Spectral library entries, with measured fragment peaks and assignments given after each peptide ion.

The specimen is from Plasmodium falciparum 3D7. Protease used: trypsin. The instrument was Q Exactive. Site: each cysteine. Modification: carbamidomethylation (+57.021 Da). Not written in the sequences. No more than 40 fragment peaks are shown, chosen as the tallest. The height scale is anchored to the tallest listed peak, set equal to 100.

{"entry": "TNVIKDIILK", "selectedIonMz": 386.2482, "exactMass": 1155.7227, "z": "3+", "mz_values": [120.079,129.066,129.102,130.086,136.076,147.113,171.100,172.074,185.092,185.129,185.165,199.181,201.123,216.098,225.043,227.172,229.118,239.094,242.186,257.247,260.196,357.213,363.180,364.219,371.240,373.282,401.287,418.628,421.794,470.298,486.352,510.248,519.982,553.314,583.376,587.367,601.394,658.408,729.487,877.357], "intensity_values": [26.6,13.0,94.9,49.8,8.5,89.5,10.9,8.4,25.1,11.0,48.0,16.7,13.1,59.8,52.4,9.3,16.9,51.2,20.5,29.1,98.6,14.4,14.4,23.9,20.5,46.4,14.8,14.2,36.1,17.9,24.4,29.1,14.2,20.0,19.9,100.0,83.5,37.1,68.9,21.8], "ann": ["","","y1-H2O+","y1-NH3+","","y1+","","","","","","","int. DI-CO","b2+","","","int. DI","","y2-H2O+","","y2+","int. IKD","","","","y3+","","","y7++","int. IKDI","","","","","y5-H2O+","","y5+","","y6+",""]}
How sure: 0.99

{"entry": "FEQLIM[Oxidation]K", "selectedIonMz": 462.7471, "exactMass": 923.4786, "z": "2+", "mz_values": [120.074,129.103,130.087,147.113,167.055,186.092,212.141,230.150,240.098,242.150,249.124,261.127,276.137,277.118,294.148,299.063,315.687,338.208,341.019,343.234,353.183,355.234,359.028,371.192,405.176,407.233,429.089,445.123,456.321,484.264,520.321,566.366,567.352,584.375,630.369,631.351,648.376,695.407,713.413,777.418], "intensity_values": [43.8,16.0,6.3,9.0,7.4,14.1,3.2,13.9,5.4,4.4,81.0,6.3,3.7,27.0,37.0,3.0,6.7,6.0,4.9,8.8,6.9,3.2,100.0,3.7,9.0,22.2,34.6,3.2,14.7,3.1,20.6,10.4,30.2,24.3,14.0,36.1,19.0,9.1,11.4,9.3], "ann": ["","y1-H2O+","y1-NH3+","y1+","","","","y2-CH4SO+","","","a2+","","y2-H2O+","b2+","y2+","","","","","y3-CH4SO+","int. EQL-H2O","int. QLI","","int. EQL","b3+","y3+","","","y4-CH4SO+","","y4+","","","y5-CH4SO+","","b5+","y5+","","","y6+"]}
How sure: 0.99

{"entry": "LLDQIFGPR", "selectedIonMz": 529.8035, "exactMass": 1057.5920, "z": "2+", "mz_values": [120.079,129.103,136.075,143.118,147.113,159.077,175.120,185.165,197.128,199.180,213.160,215.137,227.175,242.151,244.093,255.790,259.165,260.198,312.120,312.163,329.194,334.128,342.204,347.233,350.206,357.175,359.227,375.887,386.838,409.673,459.238,469.197,476.264,589.347,679.543,700.381,717.404,816.424,832.430,945.512], "intensity_values": [2.7,10.8,2.3,1.7,6.3,2.0,2.7,14.9,1.6,42.8,2.1,1.5,12.5,1.4,4.7,1.3,2.2,1.6,2.5,7.2,16.2,2.2,2.5,2.3,2.8,5.1,2.3,1.5,2.3,2.0,5.1,1.9,33.2,18.4,2.3,4.4,30.7,3.9,100.0,15.9], "ann": ["imm. F","","","","","","y1+","","","a2+","","","b2+","int. QI","int. DQ","","","","","y3-NH3+","y3+","","b3+","","","int. LDQ","","","","","y4-NH3+","","y4+","y5+","","y6-NH3+","y6+","","y7+","y8+"]}
How sure: 0.99